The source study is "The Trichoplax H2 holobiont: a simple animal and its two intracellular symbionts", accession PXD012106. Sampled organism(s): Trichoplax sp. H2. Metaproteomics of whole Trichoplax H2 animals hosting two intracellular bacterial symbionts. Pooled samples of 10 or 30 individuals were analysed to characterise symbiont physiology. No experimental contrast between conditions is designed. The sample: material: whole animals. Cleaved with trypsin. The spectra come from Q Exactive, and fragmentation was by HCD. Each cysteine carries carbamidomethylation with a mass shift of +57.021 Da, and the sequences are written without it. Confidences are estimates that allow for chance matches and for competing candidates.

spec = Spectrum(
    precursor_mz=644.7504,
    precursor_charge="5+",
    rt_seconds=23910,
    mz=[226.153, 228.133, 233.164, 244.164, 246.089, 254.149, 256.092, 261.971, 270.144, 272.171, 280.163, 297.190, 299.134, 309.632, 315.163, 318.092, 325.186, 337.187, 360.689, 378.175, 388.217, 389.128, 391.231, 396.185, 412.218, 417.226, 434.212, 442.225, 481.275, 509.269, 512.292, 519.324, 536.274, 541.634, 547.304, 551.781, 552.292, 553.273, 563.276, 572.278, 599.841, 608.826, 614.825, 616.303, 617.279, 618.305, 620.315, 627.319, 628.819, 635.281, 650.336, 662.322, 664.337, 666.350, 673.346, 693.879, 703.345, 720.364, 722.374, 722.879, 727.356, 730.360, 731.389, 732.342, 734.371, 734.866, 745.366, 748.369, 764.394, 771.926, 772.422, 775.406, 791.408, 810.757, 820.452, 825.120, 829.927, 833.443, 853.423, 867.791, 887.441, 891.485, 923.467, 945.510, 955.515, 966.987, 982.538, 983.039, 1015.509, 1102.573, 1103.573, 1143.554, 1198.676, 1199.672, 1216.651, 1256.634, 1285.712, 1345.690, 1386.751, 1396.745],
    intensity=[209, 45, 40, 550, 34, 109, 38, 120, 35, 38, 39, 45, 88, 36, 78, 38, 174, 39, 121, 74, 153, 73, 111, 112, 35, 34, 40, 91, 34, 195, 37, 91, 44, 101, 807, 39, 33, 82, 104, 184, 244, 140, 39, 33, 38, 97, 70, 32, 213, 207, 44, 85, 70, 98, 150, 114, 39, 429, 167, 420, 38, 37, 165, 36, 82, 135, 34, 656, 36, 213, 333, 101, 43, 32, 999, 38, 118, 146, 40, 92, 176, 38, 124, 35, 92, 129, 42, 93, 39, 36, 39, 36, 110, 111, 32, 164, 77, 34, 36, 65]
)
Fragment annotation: 244.164 y2, 391.231 y3, 519.324 y4, 891.485 y7, 1198.676 y10, 599.841 y10++, 1285.712 y11, 1386.751 y12, 693.879 y12++, 771.926 y14++, 820.452 y15++, 547.304 y15+++, 982.538 y18++, 299.134 b3, 635.281 b6, 748.369 b7, 1143.554 b11, 572.278 b11++, 1256.634 b12, 628.819 b12++, 734.371 b14++, 226.153 y2-H2O, 617.279 b6-H2O, 309.632 b6-NH3++, 730.360 b7-H2O, 563.276 b11-H2O++, 620.315 b12-NH3++, 228.133 int. NL, 254.149 int. PGV, 315.163 int. SNL, 325.186 int. NLP, 396.185 int. PPSN, 412.218 int. PSNL, 434.212 int. PHAQ, 442.225 int. PGVTS, 509.269 int. PPSNL, 772.422 y14++ isotope, 983.039 y18++ isotope, 1199.672 y10 isotope
Match: NSPHAQIPPSNLPNIPGVTSPPIKEDKFPK (0.99)
PTMs: none; Formula: C146H231N39O43; Backbone bonds with an ion: 15 of 29; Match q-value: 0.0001; Protein: Uncharacterized protein (TRIADDRAFT_59660, B3S633)